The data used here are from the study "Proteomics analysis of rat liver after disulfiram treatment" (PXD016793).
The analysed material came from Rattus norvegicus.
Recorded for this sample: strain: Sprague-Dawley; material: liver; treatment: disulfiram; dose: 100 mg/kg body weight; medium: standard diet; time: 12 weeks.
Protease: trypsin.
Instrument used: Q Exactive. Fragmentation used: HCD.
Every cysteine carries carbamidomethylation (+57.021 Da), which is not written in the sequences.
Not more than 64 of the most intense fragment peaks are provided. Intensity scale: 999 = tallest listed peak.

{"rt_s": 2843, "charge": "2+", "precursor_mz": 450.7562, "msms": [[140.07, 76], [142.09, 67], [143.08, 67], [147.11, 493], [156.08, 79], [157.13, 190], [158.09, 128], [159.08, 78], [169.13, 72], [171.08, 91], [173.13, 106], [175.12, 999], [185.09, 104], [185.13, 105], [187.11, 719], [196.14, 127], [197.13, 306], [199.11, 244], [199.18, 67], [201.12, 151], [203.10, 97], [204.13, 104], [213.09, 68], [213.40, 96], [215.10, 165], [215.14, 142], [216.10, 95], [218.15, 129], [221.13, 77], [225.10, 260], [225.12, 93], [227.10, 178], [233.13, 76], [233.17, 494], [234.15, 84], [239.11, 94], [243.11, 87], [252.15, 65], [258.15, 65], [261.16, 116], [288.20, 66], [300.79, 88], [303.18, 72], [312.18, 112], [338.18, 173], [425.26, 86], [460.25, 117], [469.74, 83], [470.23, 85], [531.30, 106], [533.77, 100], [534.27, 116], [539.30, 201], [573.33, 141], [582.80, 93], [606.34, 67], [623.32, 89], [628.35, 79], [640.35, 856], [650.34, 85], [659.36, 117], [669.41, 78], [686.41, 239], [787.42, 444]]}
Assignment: IFTNLHR - confident
Mods: none | Calculated monoisotopic mass: 899.4977 Da | Intensity explained: 33% | From protein: Phosphatidylinositol transfer protein beta isoform (Pitpnb, P53812) | Residues the ladder does not order: none
Interpreted peaks:
158.09: y1-NH3+
175.12: y1+
233.17: a2+
261.16: b2+
312.18: y2+
425.26: y3+
539.30: y4+
623.32: y5-NH3+
640.35: y5+
787.42: y6+